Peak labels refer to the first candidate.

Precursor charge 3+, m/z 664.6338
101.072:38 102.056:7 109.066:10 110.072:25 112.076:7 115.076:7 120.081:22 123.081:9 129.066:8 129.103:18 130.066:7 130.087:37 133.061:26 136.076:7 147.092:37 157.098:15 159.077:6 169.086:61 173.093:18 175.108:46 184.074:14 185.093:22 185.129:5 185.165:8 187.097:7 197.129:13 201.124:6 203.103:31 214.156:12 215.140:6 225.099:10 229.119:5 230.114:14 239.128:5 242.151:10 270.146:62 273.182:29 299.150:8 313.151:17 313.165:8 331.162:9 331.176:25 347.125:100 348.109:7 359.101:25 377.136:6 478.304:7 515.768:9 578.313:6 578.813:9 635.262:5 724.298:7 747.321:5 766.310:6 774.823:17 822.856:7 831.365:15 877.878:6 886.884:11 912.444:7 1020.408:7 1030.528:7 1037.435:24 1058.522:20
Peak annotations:
- a2, 175.108
- imm(Q), 101.072
- b2, 203.103
- y1, 133.061
- imm(H), 110.072
- y9, 1037.435
- b2-H2O, 185.093
- imm(F), 120.081
- y14^2, 774.823
- b3-H2O, 313.151
- y15^2, 831.365
- y16-NH3^2, 886.884
- b3, 331.162
- y13^2, 724.298
- y15-NH3^2, 822.856
- imm(Y), 136.076
- y9-NH3, 1020.408
- y14-NH3^2, 766.310
Best candidate: TTQLTADSHPSYHTDGFN
How sure: probable
Mass error: +7.0 ppm; Species: Mus musculus; Precursor neutral mass: 1990.880 Da

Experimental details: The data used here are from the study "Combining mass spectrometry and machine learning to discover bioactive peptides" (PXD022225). organism=Mus musculus. Conditions of this sample: material: brain; strain: C57BL/KS; genotype: Lepr db/+; health: lean control; time: age 15 weeks. Prep note: protease digestion skipped. Precursors were fragmented using HCD.